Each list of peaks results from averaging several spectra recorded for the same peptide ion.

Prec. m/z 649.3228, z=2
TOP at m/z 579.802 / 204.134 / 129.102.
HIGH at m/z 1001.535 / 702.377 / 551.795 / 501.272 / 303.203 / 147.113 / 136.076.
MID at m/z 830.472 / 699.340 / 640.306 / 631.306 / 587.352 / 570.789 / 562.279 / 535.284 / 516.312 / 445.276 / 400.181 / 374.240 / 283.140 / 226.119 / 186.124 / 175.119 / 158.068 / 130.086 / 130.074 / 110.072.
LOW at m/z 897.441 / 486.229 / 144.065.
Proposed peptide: Y[Dioxidation]TGNKDAAAAVGK, probability 99%
Modifications: dioxidation on Y1
Molecular formula: C54H88N16O21
Matched intensity: 66%
Protein match: Large ribosomal subunit protein uL18 (rplR, P0C018)
Fragment assignments: 204.134 y2 | 129.102 y1-H2O | 551.795 y12 2+ | 702.377 y8 | 303.203 y3 | 147.113 y1 | 1001.535 y11 | 136.076 imm Y | 501.272 y11 2+ | 186.124 y2-H2O | 587.352 y7 | 374.240 y4 | 445.276 y5 | 130.086 y1-NH3 | 830.472 y9 | 516.312 y6

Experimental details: Derived from Escherichia coli. Spectra were acquired by HCD fragmentation.